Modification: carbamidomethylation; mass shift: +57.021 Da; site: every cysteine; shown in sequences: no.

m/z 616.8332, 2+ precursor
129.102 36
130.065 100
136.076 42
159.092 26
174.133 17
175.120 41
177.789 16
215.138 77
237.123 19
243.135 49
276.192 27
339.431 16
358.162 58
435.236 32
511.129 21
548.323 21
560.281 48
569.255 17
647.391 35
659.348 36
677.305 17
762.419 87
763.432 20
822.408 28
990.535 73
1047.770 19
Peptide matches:
  LEDIDVLPYR (prob. 99%)
Elemental formula: C56H89N13O18 | Monoisotopic mass: 1231.6449 Da | Matched intensity: 53% | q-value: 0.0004 | Observed mass: 1231.652 Da
Peak labels: 175.120 = y1 | 435.236 = y3 | 548.323 = y4 | 647.391 = y5 | 762.419 = y6 | 990.535 = y8 | 243.135 = b2 | 358.162 = b3 | 215.138 = a2 | 136.076 = immonium Y

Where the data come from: Sample conditions: organism: Plasmodium falciparum; strain: NF54; extract: streptavidin pull-down of biotinylated proteins; method: nanoLC-MS/MS Orbitrap Exploris 480 DDA positive mode. The proteins underwent trypsin digestion. Precursors were fragmented using HCD.